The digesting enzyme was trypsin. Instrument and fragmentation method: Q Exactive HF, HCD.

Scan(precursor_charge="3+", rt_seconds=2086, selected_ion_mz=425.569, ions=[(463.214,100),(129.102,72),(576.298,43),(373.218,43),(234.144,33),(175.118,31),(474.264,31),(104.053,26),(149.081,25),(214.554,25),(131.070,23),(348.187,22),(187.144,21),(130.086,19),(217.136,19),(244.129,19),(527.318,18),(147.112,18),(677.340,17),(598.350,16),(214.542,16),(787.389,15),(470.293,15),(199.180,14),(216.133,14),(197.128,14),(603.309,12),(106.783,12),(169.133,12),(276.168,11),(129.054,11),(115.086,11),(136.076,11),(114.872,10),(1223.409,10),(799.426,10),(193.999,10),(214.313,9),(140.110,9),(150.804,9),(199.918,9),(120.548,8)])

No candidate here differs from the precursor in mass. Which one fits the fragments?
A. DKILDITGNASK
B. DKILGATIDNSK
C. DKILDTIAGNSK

Result: B, DKILGATIDNSK. Matched b and y ions by option: 4 for A, 10 for B and 5 for C.

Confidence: confident, 99%
Labelled peaks:
147.112	y1 +K
234.144	y2 +S
348.187	y3 +N
463.214	y4 +D
576.298	y5 +I
677.340	y6 +T
244.129	b2 +DK
470.293	b4 +IL
527.318	b5 +G
598.350	b6 +A
129.102	y1-H2O
130.086	y1-NH3
787.389	y8-H2O
216.133	a2